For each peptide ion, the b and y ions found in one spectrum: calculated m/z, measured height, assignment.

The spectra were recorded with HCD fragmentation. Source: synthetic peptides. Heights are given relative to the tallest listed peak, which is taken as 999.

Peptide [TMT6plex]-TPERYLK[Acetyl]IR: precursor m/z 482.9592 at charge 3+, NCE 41
175.119   739 [y1] / 288.203   250 [y2] / 331.218   999 [b1] / 357.211   360 [b4 2+] /
438.742   130 [b5 2+] / 445.782   300 [y6 2+] / 458.309   569 [y3] / 495.285   220 [b6 2+] /
510.303   40 [y7 2+] / 557.313   340 [b3] / 558.830   400 [y8 2+] / 571.393   639 [y4] /
580.337   380 [b7 2+] / 636.879   130 [b8 2+] / 734.456   559 [y5] / 989.562   80 [b6]

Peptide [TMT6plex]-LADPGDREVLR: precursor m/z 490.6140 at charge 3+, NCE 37
175.119   120 [y1] / 288.203   10 [y2] / 336.711   90 [y5 2+] / 343.254   50 [b1] /
387.271   20 [y3] / 394.225   10 [y6 2+] / 414.291   70 [b2] / 422.735   10 [y7 2+] /
471.262   999 [y8 2+] / 516.314   30 [y4] / 529.318   589 [b3] / 542.285   10 [b8 2+] /
591.819   10 [b9 2+]

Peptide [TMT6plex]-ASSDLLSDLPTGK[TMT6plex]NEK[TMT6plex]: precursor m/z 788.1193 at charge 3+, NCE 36
301.207   178 [b1] / 376.276   285 [y1] / 388.239   107 [b2] / 475.271   36 [b3] /
505.318   71 [y2] / 517.324   107 [y5 2+] / 590.298   714 [b4] / 616.374   678 [y7 2+] /
619.361   143 [y3] / 672.916   856 [y8 2+] / 703.382   464 [b5] / 730.430   71 [y9 2+] /
773.946   143 [y10 2+] / 816.466   250 [b6] / 830.488   71 [y11 2+] / 872.498   36 [b13 2+] /
887.030   143 [y12 2+] / 903.498   71 [b7] / 929.520   36 [b14 2+] / 994.041   71 [b15 2+] /
1018.525   999 [b8] / 1031.575   71 [y15 2+] / 1033.641   107 [y5] / 1131.609   214 [b9] /
1134.688   107 [y6] / 1231.741   392 [y7] / 1344.825   71 [y8] / 1459.852   36 [y9] /
1546.884   71 [y10]

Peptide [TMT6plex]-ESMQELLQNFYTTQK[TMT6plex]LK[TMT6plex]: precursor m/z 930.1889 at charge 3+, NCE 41
359.213   300 [b1] / 376.276   350 [y1] / 423.812   20 [y3 2+] / 446.245   300 [b2] /
487.842   40 [y4 2+] / 489.360   210 [y2] / 538.366   50 [y5 2+] / 577.285   330 [b3] /
588.889   40 [y6 2+] / 670.421   50 [y7 2+] / 705.344   410 [b4] / 743.955   20 [y8 2+] /
800.977   30 [y9 2+] / 834.386   999 [b5] / 846.618   120 [y3] / 865.006   20 [y10 2+] /
947.471   500 [b6] / 974.676   50 [y4] / 1060.555   190 [b7] / 1075.724   80 [y5] /
1176.772   100 [y6] / 1188.613   70 [b8] / 1302.656   50 [b9] / 1339.835   60 [y7] /
1449.724   10 [b10] / 1486.903   20 [y8] / 1600.946   20 [y9]

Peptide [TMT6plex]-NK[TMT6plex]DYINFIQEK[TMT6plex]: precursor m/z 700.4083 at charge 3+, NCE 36
317.192   20 [y3 2+] / 344.213   40 [b1] / 351.239   30 [b2 2+] / 376.276   370 [y1] /
408.753   999 [b3 2+] / 490.284   509 [b4 2+] / 505.318   310 [y2] / 546.826   260 [b5 2+] /
603.848   959 [b6 2+] / 633.377   579 [y3] / 677.382   519 [b7 2+] / 733.924   160 [b8 2+] /
746.461   320 [y4] / 797.953   70 [b9 2+] / 816.498   100 [b3] / 862.475   40 [b10 2+] /
893.529   180 [y5] / 979.561   80 [b4] / 1007.572   230 [y6] / 1092.645   60 [b5] /
1120.656   40 [y7] / 1206.688   100 [b6] / 1283.720   110 [y8] / 1353.757   60 [b7] /
1466.841   40 [b8]

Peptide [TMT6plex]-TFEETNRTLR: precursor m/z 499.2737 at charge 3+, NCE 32
175.119   999 [y1] / 273.180   80 [y4 2+] / 288.203   130 [y2] / 331.218   170 [b1] /
380.725   559 [y6 2+] / 389.251   100 [y3] / 445.246   539 [y7 2+] / 478.286   549 [b2] /
554.285   140 [b7 2+] / 583.302   260 [y9 2+] / 604.809   190 [b8 2+] / 607.329   839 [b3] /
661.351   679 [b9 2+] / 736.371   719 [b4] / 837.419   120 [b5]

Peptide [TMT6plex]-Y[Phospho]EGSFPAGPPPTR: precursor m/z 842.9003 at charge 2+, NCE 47
175.119   999 [y1] / 276.167   60 [y2] / 373.219   180 [y3] / 470.272   330 [y4] /
473.200   619 [b1] / 567.325   529 [y5] / 602.242   280 [b2] / 624.346   310 [y6] /
659.264   250 [b3] / 695.383   70 [y7] / 746.296   280 [b4] / 792.436   420 [y8] /
893.364   569 [b5] / 939.505   110 [y9] / 1061.454   90 [b7] / 1083.558   190 [y11] /
1118.476   160 [b8] / 1212.601   120 [y12]

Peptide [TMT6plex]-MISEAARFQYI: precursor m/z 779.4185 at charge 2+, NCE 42
132.102   110 [y1] / 295.165   140 [y2] / 361.211   999 [b1] / 474.295   400 [b2] /
494.776   160 [b7 2+] / 561.327   240 [b3] / 568.310   40 [b8 2+] / 632.339   50 [b9 2+] /
690.369   599 [b4] / 726.393   50 [y5] / 761.406   490 [b5] / 797.430   50 [y6] /
832.444   250 [b6] / 868.468   190 [y7] / 997.510   40 [y8] / 1084.542   250 [y9] /
1197.626   110 [y10]

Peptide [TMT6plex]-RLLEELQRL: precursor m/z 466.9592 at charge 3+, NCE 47
132.102   100 [y1] / 193.639   699 [b1 2+] / 250.181   120 [b2 2+] / 288.203   150 [y2] /
306.723   150 [b3 2+] / 371.245   749 [b4 2+] / 386.271   160 [b1] / 416.262   749 [y3] /
435.766   999 [b5 2+] / 492.308   170 [b6 2+] / 499.355   40 [b2] / 529.346   310 [y4] /
556.337   130 [b7 2+] / 612.439   30 [b3] / 658.388   180 [y5] / 741.482   150 [b4] /
787.431   300 [y6] / 870.525   220 [b5] / 900.515   220 [y7] / 983.609   30 [b6] /
1013.599   70 [y8]

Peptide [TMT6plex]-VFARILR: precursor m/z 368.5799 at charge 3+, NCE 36
175.119   999 [y1] / 279.198   30 [y4 2+] / 288.203   480 [y2] / 314.716   80 [y5 2+] /
329.239   979 [b1] / 352.226   739 [b4 2+] / 388.250   340 [y6 2+] / 401.287   529 [y3] /
408.768   110 [b5 2+] / 476.307   739 [b2] / 547.344   280 [b3] / 628.425   20 [y5] /
775.494   80 [y6]

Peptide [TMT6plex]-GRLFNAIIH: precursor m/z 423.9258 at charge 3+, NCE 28
156.077   759 [y1] / 222.150   20 [b2 2+] / 269.161   70 [y2] / 409.248   80 [b5 2+] /
444.766   500 [b6 2+] / 453.282   20 [y4] / 501.308   999 [b7 2+] / 557.850   659 [b8 2+] /
817.488   10 [b5] / 888.525   110 [b6] / 1001.609   190 [b7]